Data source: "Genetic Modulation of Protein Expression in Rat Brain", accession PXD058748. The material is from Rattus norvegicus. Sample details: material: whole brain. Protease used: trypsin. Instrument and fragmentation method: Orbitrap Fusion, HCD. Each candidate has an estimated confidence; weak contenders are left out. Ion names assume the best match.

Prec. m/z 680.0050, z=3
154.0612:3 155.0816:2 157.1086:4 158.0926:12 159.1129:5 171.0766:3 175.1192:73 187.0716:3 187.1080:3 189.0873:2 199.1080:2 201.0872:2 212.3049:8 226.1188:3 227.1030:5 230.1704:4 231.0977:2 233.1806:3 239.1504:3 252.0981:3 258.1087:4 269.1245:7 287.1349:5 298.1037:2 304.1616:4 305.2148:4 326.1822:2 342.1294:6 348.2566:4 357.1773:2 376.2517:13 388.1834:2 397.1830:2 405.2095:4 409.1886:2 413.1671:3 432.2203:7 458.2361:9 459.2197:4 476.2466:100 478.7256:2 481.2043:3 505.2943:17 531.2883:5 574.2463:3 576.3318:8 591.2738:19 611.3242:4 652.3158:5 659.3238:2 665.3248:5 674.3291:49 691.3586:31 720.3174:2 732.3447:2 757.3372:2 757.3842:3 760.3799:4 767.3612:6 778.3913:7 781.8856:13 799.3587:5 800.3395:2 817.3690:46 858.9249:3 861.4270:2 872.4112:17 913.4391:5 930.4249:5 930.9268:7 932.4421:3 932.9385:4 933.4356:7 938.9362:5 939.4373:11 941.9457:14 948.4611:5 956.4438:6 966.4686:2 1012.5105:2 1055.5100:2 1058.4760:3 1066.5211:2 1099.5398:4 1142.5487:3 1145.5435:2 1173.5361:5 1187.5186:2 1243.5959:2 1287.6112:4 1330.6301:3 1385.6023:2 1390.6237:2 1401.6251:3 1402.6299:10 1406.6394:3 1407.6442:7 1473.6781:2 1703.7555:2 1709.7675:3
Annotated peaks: y(1)+ (175.1192), y(2)+ (304.1616), y(3)+ (405.2095), y(4)+ (476.2466), y(5)+ (591.2738), y(6)+ (720.3174), y(7)+ (817.3690), y(7)++ (409.1886), y(12)++ (674.3291), y(14)++ (767.3612), b(1)+ (376.2517), b(2)+ (505.2943), b(3)+ (576.3318), b(4)+ (691.3586), b(5)+ (778.3913), b(7)+ (966.4686), b(9)++ (611.3242), b(12)++ (781.8856), b(15)++ (932.4421), y(1)-H2O+ (157.1086), y(1)-NH3+ (158.0926), y(2)-NH3+ (287.1349), y(3)-NH3+ (388.1834), y(4)-H2O+ (458.2361), y(4)-NH3+ (459.2197), y(5)-NH3+ (574.2463), y(7)-H2O+ (799.3587), y(7)-NH3+ (800.3395), y(8)-NH3+ (956.4438), y(8)-NH3++ (478.7256), y(9)-NH3+ (1055.5100), y(10)-NH3+ (1142.5487), y(11)-NH3+ (1243.5959), y(12)-NH3+ (1330.6301), y(12)-H2O++ (665.3248), b(5)-H2O+ (760.3799), b(6)-H2O+ (861.4270), b(7)-H2O+ (948.4611), b(14)-H2O++ (858.9249), a(1)+ (348.2566), SV-CO internal (159.1129), ST-H2O internal (171.0766), AD internal (187.0716), SV internal (187.1080), ST internal (189.0873), PE-CO internal (199.1080), EA internal (201.0872), PE internal (227.1030), TE internal (231.0977), PED internal (342.1294), PEDA internal (413.1671), whole tag (305.2148), b(15)++ iso1 (932.9385), b(15)++ iso2 (933.4356)
Top candidate: (+304.21)-AEADSTSVRPEDATER (0.99)
Monoisotopic mass: 2036.9935 Da
Precursor mass error: -0.2 ppm
Matched intensity: 73%
Backbone bonds with an ion: 13 of 15
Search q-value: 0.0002
Residues whose order the peaks leave open: T6-S7, V8-R9